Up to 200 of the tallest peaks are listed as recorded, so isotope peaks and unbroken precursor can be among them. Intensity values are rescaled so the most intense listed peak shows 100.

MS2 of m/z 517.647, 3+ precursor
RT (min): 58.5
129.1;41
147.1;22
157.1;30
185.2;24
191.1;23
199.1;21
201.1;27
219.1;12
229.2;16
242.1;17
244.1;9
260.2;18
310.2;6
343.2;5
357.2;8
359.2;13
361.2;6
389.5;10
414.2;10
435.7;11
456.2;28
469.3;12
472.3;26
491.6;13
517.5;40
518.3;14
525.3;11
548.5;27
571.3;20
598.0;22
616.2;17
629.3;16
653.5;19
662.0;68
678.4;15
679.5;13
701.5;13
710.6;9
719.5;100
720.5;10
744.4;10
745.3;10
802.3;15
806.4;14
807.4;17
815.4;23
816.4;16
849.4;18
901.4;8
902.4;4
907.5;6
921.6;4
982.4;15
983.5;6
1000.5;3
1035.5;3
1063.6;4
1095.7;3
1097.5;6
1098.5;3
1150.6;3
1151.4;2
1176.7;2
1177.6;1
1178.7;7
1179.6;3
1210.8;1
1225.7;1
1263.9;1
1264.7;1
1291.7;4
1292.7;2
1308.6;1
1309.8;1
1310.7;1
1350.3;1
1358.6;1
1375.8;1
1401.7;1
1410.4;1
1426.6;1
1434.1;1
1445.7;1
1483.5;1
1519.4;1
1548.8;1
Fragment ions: {"147.1": "y1", "260.2": "y2", "359.2": "y3", "414.2": "y7 2+", "491.6": "y8 2+", "598.0": "y10 2+", "662.0": "y11 2+", "719.5": "y12 2+", "229.2": "b2", "357.2": "b3", "1291.7": "b11", "129.1": "y1-H2O", "242.1": "y2-H2O", "710.6": "y12-H2O 2+", "201.1": "a2", "456.2": "b4 or y4", "548.5": "y9 2+ or b9 2+", "1292.7": "b11 isotope"}
Proposed peptide: LDQVLRELQPVLK
Certainty: almost certain, 99%
Elemental formula: C70H123N19O20; Precursor neutral mass: 1549.919 Da

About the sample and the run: The peptides result from digestion with trypsin. MS2 spectra: HCD, acquired on Orbitrap Fusion. Low-resolution MS/MS; allow 0.5 m/z on fragment masses.